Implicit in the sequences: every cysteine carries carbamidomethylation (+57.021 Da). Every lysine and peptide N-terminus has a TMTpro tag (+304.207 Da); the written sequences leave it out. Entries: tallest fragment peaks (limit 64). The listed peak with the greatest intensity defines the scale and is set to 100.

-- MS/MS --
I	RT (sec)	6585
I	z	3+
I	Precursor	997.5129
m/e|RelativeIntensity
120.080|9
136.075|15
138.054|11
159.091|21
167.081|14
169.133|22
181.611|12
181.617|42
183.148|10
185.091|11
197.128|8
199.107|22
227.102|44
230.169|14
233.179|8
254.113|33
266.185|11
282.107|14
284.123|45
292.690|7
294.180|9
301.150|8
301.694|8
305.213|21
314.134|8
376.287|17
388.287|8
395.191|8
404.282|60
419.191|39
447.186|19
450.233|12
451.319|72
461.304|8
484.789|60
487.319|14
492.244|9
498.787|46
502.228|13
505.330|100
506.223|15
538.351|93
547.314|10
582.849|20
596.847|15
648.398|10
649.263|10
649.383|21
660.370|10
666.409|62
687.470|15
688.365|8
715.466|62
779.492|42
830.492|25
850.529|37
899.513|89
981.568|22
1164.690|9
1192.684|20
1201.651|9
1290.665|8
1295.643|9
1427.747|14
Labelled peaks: Y immonium at 136.075, W immonium at 159.091, int(SP-H2O) at 167.081, int(PV-CO) at 169.133, int(SP) at 185.091, int(PV) at 197.128, int(TP) at 199.107, int(PE) at 227.102, int(PEG) at 284.123, int(PPV) at 294.180, intact tag at 305.213, int(SPE) at 314.134, a1 at 376.287, b1 at 404.282, int(PEGY) at 447.186, y1 at 451.319, b2-H2O at 487.319, b2 at 505.330, y2 at 538.351, y3-H2O at 648.398, int(PEGYMA) at 649.263, y3-NH3 at 649.383, y3 at 666.409, a4 at 687.470, b4 at 715.466, y4 at 779.492, b5 at 830.492, y5 at 850.529, b6-H3PO4 at 899.513, y6 at 981.568, b9-H3PO4 at 1192.684, y8 at 1201.651, b9 at 1290.665, y10 at 1427.747
Best match: VTPIDS[+79.9663]PPVWSPEGYMALQSK
Estimated probability: 0.99
Competing matches: nothing close
PTMs: phosphorylation on S6 | Protein: Protein PRRC2B (PRRC2B, Q5JSZ5) | Position in protein: 735-755 | Stretches of unproven order: P3-I4, S6-V9, W10-S11, P12-E13, G14-Y15

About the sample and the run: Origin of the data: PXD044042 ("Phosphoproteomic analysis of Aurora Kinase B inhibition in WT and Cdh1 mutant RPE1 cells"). The sample derives from Homo sapiens. Experimental condition: strain: RPE1; material: cells; tmt mix: wild type and Cdh1 mutant, barasertib and untreated. Digest: trypsin. The measurements used Orbitrap Eclipse as the mass spectrometer and HCD for fragmentation.